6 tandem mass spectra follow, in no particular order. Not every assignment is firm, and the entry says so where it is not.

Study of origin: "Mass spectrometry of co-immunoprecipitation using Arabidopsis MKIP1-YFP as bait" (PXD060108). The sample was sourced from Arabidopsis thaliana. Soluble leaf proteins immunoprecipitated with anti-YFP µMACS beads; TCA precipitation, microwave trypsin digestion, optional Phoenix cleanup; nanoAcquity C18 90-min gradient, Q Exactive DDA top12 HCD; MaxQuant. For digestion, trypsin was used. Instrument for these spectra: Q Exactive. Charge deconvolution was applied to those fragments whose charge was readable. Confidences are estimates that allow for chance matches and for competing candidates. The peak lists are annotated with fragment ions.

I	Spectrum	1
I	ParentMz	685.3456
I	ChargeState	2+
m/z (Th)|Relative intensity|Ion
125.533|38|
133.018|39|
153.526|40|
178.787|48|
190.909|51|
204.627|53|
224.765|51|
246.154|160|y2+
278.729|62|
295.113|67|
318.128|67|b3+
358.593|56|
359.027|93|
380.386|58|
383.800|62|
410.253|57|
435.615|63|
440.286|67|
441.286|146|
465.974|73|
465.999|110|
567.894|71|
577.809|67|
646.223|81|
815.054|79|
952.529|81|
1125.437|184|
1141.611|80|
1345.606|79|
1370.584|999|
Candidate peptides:
- DTTLDKNAQHAR (prob. 40%)
- none of these (prob. 60%)
Precursor neutral mass: 1368.677 Da

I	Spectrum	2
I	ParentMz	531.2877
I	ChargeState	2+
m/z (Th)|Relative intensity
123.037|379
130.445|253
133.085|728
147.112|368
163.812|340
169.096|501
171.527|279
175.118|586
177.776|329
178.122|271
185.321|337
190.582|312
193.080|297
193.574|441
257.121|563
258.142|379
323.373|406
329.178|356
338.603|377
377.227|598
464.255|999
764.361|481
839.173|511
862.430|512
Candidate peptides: no peptide assigned
Precursor neutral mass: 1060.561 Da

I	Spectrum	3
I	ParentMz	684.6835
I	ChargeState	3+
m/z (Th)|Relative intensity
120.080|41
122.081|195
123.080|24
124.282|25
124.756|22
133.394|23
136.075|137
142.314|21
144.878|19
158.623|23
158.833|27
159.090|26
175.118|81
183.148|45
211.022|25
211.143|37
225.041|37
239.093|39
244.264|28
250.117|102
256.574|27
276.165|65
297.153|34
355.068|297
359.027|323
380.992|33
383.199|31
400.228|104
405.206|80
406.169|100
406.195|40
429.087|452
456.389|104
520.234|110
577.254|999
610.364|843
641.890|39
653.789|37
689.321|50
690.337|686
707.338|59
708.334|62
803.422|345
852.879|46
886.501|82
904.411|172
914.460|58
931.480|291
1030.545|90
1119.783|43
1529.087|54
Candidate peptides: no confident match
Precursor neutral mass: 2051.029 Da

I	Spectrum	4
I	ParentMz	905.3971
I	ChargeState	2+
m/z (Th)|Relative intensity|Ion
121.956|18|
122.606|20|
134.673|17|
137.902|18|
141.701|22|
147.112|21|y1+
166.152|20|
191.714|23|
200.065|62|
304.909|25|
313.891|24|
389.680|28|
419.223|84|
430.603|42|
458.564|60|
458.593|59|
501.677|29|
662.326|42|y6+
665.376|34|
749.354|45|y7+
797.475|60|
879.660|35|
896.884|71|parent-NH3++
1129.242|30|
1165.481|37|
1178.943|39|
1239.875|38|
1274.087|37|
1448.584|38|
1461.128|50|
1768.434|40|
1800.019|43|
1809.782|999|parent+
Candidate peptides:
- EDSSGDILEDSTDVEAK (prob. 60%)
- none of these (prob. 40%)
Precursor neutral mass: 1808.780 Da

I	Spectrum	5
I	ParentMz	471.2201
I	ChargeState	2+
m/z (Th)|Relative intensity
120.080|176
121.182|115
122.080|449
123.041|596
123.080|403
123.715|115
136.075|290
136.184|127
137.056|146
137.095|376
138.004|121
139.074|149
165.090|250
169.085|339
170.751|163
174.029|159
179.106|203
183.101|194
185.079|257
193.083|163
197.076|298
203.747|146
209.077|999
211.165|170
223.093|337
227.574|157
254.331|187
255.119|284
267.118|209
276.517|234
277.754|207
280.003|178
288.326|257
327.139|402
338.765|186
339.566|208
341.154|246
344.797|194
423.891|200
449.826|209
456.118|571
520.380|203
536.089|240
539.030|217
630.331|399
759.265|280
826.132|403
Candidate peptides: no confident match
Precursor neutral mass: 940.426 Da

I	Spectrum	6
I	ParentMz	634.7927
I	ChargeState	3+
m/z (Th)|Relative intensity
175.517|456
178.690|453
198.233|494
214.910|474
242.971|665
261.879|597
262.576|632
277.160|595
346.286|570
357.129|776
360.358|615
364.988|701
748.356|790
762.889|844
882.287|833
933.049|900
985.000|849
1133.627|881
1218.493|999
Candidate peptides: unknown
Precursor neutral mass: 1901.356 Da